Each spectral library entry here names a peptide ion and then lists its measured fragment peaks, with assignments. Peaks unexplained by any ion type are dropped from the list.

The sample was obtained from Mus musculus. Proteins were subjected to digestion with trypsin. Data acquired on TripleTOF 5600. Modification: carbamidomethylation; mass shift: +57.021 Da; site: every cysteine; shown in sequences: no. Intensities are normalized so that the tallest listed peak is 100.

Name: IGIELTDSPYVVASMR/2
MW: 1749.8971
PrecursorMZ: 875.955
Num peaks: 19
284.194 7 b3
300.155 18 internal-GIE
393.194 13 y3
464.235 18 y4
498.326 8 a5
526.333 15 b5
563.290 22 y5
627.371 14 b6
662.377 6 y6
742.386 10 b7
825.420 10 y7
829.428 8 b8
866.962 17 prec-H2O²⁺
922.491 73 y8
1009.516 52 y9
1124.534 55 y10
1225.595 100 y11
1287.682 6 b12
1338.667 38 y12
Estimated probability: 99%

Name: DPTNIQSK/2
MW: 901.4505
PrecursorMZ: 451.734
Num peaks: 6
344.191 17 y3-H2O
362.198 34 y3
475.279 25 y4
589.339 50 y5
690.387 100 y6
739.331 17 b7-NH3
Estimated probability: 98%